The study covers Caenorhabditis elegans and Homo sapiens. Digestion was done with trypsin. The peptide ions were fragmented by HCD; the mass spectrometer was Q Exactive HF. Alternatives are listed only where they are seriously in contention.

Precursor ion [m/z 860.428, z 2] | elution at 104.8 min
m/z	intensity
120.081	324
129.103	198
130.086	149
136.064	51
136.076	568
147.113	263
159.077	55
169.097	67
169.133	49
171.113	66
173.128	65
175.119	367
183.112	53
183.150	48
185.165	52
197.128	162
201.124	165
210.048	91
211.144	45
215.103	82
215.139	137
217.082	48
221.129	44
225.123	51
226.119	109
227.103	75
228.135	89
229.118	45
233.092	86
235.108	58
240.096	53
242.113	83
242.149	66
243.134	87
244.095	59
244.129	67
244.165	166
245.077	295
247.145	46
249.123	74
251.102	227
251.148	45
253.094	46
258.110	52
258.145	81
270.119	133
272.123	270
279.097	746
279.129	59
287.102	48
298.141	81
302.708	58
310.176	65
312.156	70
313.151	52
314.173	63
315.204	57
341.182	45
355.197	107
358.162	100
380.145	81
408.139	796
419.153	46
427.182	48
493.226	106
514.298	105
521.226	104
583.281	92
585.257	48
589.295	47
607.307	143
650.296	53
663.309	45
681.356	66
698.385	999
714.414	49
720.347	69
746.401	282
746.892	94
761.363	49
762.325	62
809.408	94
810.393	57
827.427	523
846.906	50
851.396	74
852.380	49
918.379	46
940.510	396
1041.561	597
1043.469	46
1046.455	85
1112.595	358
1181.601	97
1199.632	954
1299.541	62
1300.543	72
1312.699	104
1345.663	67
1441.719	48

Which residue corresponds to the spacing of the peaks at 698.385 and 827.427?
Gap 129.042: glutamate (E), residue mass 129.043.

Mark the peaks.
y1 175.119
y4 514.298
y6 698.385
y7 827.427
y8 940.510
y9 1041.561
y10 1112.595
y11 1199.632
y12 1312.699
b2 279.097
b3 408.139
b4 521.226
y6-NH3 681.356
y7-H2O 809.408
y7-NH3 810.393
b7-H2O 762.325
a2 251.102
a3 380.145
a4 493.226
SA internal 159.077
IS-CO internal 173.128
IS-H2O internal 183.112
PI-CO internal 183.150
TI-H2O internal 197.128
IS internal 201.124
PI internal 211.144
TI internal 215.139
DE-CO internal 217.082
EI-H2O internal 225.123
EP internal 227.103
EI internal 243.134
DE internal 245.077
DEI internal 358.162
Imm-Y 136.076

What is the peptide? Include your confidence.
YDEISATIEPSPIER
Estimated probability: 0.99

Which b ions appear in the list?
b2, b3 and b4.

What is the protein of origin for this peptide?
Late endosomal/lysosomal adaptor and MAPK and MTOR activator 1 (CELE_Y45G5AL.1, Q8WTM0, Caenorhabditis elegans), residues 186 to 200.